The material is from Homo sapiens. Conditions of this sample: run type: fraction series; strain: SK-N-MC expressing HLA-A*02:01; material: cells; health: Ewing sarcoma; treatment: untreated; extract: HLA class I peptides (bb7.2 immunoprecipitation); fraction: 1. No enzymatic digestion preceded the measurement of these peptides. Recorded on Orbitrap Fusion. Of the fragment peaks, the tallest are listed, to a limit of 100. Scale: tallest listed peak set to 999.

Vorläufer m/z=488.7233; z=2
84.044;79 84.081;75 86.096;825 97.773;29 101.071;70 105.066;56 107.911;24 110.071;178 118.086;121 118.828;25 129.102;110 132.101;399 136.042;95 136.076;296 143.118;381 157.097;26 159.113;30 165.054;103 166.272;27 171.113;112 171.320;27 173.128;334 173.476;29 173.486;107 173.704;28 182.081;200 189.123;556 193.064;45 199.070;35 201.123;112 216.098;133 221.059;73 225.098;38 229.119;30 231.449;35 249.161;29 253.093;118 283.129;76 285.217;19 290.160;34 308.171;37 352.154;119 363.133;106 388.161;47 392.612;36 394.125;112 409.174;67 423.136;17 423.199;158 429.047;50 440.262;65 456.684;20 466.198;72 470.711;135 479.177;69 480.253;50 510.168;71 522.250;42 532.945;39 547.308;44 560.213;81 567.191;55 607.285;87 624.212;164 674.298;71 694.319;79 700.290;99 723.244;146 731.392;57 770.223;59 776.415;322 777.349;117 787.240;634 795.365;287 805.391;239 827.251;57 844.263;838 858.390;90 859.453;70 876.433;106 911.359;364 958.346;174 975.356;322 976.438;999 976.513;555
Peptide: GLHDPSSTY
Chance of being right: 99%
Could also be: none close
Mods: none
Monoisotopic mass: 975.4298 Da
Precursor mass error: +2.3 ppm
Cleavages seen: 6 of 8
Protein: Coiled-coil domain-containing protein 85C (CCDC85C, A6NKD9)
Residues: 262-270
Taxon: Homo sapiens
Residues the ladder does not order: G1-L2, P5-S6
Identified fragments: 86.096 [imm L/I], 110.071 [imm H], 136.076 [imm Y], 143.118 [a2], 171.113 [b2], 182.081 [y1], 283.129 [y2], 290.160 [b3-H2O], 308.171 [b3], 352.154 [y3-H2O], 423.199 [b4], 607.285 [b6], 694.319 [b7], 777.349 [b8-H2O], 795.365 [b8], 976.438 [precursor]